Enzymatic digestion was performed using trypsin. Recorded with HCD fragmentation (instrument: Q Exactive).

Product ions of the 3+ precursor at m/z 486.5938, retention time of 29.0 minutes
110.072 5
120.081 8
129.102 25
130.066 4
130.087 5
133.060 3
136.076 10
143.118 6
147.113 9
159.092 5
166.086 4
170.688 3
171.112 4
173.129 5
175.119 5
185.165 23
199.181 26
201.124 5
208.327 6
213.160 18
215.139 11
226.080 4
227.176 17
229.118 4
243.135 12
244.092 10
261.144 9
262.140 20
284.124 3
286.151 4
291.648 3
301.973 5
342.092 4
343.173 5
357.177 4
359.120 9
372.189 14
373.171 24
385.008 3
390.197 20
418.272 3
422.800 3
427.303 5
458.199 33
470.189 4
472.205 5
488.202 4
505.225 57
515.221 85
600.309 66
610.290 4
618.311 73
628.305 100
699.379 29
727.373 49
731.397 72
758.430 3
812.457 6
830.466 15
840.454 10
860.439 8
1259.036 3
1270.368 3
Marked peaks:
m/z 147.113: y1
m/z 262.140: y2
m/z 390.197: y3
m/z 505.225: y4
m/z 618.311: y5
m/z 731.397: y6
m/z 830.466: y7
m/z 343.173: b3
m/z 458.199: b4
m/z 515.221: b5
m/z 628.305: b6
m/z 727.373: b7
m/z 840.454: b8
m/z 129.102: y1-H2O
m/z 130.087: y1-NH3
m/z 372.189: y3-H2O
m/z 373.171: y3-NH3
m/z 488.202: y4-NH3
m/z 812.457: y7-H2O
m/z 610.290: b6-H2O
m/z 600.309: a6
m/z 699.379: a7
m/z 143.118: internal-GI-CO
m/z 171.112: internal-GI
m/z 185.165: internal-IV-CO
m/z 199.181: internal-LI-CO
m/z 201.124: internal-ID-CO
m/z 213.160: internal-IV
m/z 227.176: internal-LI
m/z 229.118: internal-ID
m/z 244.092: internal-DQ
m/z 357.177: internal-IDQ
m/z 359.120: internal-DQD
m/z 472.205: internal-IDQD
Best match: RGEDGIVLIDQDK
Assignment confidence: firm
Other contenders: none
Error: +5.1 ppm; Explained intensity: 85%; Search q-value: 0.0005; Residues the ladder does not order: R1-E3